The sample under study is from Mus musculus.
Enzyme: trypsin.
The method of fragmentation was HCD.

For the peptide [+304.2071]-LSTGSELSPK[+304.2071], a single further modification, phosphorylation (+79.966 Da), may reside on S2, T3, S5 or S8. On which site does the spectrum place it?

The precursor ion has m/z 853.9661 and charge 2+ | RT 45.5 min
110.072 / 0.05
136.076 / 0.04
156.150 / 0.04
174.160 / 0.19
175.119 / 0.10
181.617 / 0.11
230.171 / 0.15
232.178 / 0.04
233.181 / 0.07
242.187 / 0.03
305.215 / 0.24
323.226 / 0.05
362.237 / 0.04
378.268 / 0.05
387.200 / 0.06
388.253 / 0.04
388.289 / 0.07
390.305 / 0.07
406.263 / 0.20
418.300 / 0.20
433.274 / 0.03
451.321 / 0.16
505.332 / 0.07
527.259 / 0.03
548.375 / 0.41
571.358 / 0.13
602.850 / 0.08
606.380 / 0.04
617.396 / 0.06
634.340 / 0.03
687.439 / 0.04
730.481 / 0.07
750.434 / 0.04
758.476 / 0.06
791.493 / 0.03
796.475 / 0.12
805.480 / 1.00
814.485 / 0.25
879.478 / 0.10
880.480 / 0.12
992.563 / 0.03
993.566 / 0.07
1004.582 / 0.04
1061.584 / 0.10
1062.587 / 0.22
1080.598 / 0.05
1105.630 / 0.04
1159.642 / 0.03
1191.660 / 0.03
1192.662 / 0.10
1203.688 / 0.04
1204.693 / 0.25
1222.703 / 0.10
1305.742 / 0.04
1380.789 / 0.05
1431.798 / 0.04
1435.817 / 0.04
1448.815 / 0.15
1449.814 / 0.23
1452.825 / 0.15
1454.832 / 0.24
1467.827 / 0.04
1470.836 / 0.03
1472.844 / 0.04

For b5 at 750.434, b6 at 879.478 and b7 at 992.563, S8 gives a match and placement on S5 gives none. The assignment to S8 agrees with b3 at 606.380, b5 at 750.434 and b6 at 879.478, while the assignment to T3 does not. What is seen for b2 at 505.332, b3 at 606.380 and b6 at 879.478 fits S8 and does not fit S2. The modified residue is S8: [+304.2071]-LSTGSELS[+79.9663]PK[+304.2071].

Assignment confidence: confident
Assignments: 305.215 tag ion | 390.305 a1 | 418.300 b1 | 451.321 y1 | 505.332 b2 | 548.375 y2 | 606.380 b3 | 617.396 y3-H3PO4 | 730.481 y4-H3PO4 | 750.434 b5 | 879.478 b6 | 992.563 b7 | 1061.584 b8-H3PO4 | 1191.660 y9-H3PO4